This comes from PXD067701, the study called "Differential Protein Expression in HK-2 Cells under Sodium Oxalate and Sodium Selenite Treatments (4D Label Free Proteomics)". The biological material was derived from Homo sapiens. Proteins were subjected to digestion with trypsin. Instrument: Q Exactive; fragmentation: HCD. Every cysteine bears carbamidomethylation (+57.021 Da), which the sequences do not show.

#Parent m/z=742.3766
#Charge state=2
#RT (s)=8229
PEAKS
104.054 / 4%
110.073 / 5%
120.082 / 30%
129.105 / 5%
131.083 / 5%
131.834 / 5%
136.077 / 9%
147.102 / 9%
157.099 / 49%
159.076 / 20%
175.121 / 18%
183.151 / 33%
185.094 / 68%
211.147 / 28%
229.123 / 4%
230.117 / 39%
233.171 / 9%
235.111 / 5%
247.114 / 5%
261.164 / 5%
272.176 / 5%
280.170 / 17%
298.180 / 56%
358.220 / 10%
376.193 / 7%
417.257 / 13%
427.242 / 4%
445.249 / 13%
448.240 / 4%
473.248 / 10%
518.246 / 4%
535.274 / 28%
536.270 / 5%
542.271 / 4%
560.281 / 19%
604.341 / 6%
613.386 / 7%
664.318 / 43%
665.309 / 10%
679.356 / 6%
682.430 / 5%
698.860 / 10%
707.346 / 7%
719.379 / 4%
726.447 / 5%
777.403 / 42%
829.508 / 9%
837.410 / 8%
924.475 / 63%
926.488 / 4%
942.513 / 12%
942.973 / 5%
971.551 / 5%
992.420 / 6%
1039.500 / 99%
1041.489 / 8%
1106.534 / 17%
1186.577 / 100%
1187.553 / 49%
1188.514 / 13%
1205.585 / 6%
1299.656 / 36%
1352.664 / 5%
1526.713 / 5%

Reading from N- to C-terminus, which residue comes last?
Residue: arginine (R).

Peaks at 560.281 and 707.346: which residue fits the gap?
Difference 147.065, in line with phenylalanine (F) (residue mass 147.068).

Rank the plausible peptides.
SPLFDFIESCLR (very strong)

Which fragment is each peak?
y9 = 1186.577 | y8 = 1039.500 | b2 = 185.094 | y7 = 924.475 | b3 = 298.180 | a2 = 157.099 | y5 = 664.318 | y6 = 777.403 | y10 = 1299.656 | internal-PL-CO = 183.151 | imm. F = 120.082 | internal-PL = 211.147 | y4 = 535.274 | b5 = 560.281 | y1 = 175.121 | b3-H2O = 280.170 | a4 = 417.257 | b4 = 445.249 | internal-PLF = 358.220 | internal-PLFD = 473.248 | y11²⁺ = 698.860 | internal-LFD = 376.193 | b6 = 707.346 | a6 = 679.356 | internal-LF = 261.164 | b4-H2O = 427.242 | b5-H2O = 542.271 | y3 = 448.240 | y4-NH3 = 518.246

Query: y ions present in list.
y1, y3, y4, y5, y6, y7, y8, y9, y10 and y11.

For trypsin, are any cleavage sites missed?
None were missed.

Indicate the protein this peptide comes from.
Coatomer subunit gamma-2 (COPG2, Q9UBF2), residues 249 to 260; it is shared, with other genes numbering 1.

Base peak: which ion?
The peak at m/z 1186.577 belongs to y9, i.e. the last 9 residues (FDFIESCLR), charge 1+.